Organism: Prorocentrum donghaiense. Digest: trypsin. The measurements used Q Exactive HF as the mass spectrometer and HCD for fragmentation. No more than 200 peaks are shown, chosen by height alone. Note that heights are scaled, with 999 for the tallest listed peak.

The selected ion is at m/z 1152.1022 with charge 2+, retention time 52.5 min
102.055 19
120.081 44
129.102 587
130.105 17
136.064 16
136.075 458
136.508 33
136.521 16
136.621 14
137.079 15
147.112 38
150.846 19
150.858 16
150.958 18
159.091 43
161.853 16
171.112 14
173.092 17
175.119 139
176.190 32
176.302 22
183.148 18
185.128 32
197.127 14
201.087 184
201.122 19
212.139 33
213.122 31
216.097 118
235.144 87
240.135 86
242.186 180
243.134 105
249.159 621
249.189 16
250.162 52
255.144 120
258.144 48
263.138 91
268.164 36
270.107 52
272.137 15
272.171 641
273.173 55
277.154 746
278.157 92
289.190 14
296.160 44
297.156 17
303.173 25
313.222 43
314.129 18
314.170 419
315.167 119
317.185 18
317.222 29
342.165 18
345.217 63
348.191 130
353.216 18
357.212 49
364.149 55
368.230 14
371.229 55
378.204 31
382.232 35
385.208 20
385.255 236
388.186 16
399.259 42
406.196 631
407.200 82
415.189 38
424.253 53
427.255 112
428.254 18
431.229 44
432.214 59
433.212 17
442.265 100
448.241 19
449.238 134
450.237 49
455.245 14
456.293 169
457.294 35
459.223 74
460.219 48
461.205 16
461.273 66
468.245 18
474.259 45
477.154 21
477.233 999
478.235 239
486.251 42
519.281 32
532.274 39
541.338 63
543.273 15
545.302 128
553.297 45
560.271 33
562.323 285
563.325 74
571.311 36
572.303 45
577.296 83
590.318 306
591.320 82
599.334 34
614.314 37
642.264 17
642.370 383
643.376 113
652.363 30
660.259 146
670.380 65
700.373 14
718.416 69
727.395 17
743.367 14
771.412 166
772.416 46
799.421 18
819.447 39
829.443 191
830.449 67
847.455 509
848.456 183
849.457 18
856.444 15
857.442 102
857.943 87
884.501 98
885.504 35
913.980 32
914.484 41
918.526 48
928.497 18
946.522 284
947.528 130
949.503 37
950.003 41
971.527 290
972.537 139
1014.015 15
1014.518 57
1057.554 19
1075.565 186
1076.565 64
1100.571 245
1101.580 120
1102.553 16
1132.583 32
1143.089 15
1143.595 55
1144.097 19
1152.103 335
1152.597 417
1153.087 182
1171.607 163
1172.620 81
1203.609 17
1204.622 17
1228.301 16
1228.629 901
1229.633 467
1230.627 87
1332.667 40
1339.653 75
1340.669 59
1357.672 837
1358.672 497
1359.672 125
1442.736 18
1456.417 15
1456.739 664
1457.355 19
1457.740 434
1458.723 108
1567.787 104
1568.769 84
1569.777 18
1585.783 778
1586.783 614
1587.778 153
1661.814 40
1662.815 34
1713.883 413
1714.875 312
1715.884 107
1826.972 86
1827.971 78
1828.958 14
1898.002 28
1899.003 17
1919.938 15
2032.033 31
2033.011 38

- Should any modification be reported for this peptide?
  No.

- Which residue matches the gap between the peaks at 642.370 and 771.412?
  The match is glutamate (E): gap 129.042, residue mass 129.043.

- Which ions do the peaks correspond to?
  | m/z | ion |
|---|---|
| 477.233 | b4 |
| 277.154 | b2 |
| 272.171 | y2 |
| 406.196 | b3 |
| 249.159 | a2 |
| 136.075 | Imm-Y |
| 314.170 | internal LEA |
| 1152.597 | precursor(2+) M+1 |
| 642.370 | y5 |
| 1152.103 | precursor(2+) |
| 478.235 | b4 M+1 |
| 385.255 | y3 |
| 456.293 | y4 |
| 771.412 | y6 |
| 1171.607 | b11-H2O |
| 175.119 | y1 |
| 449.238 | a4 |
| 255.144 | y2-NH3 |
| 643.376 | y5 M+1 |
| 884.501 | y7 |
| 278.157 | b2 M+1 |
| 1826.972 | y16 |
| 407.200 | b3 M+1 |
| 1172.620 | b11-H2O M+1 |
| 1827.971 | y16 M+1 |
| 459.223 | b4-H2O |
| 273.173 | y2 M+1 |
| 250.162 | a2 M+1 |
| 450.237 | a4 M+1 |
| 357.212 | internal VKE |
| 772.416 | y6 M+1 |
| 296.160 | internal LEA-H2O |
| 159.091 | Imm-W |
| 950.003 | y17(2+) M+1 |
| 914.484 | y16(2+) M+1 |
| 1661.814 | b15 |
| 949.503 | y17(2+) |
| 885.504 | y7 M+1 |
| 457.294 | y4 M+1 |
| 1662.815 | b15 M+1 |
| 913.980 | y16(2+) |
| 378.204 | a3 |
| 2032.033 | b18 |
| 1898.002 | y17 |
| 102.055 | Imm-E |
| 1899.003 | y17 M+1 |
| 388.186 | b3-H2O |
| 1143.089 | precursor-H2O(2+) |
| 1014.015 | y18(2+) |
| 368.230 | y3-NH3 |

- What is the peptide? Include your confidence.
  1) YLEAVKEVADAETLEWALPR [99%]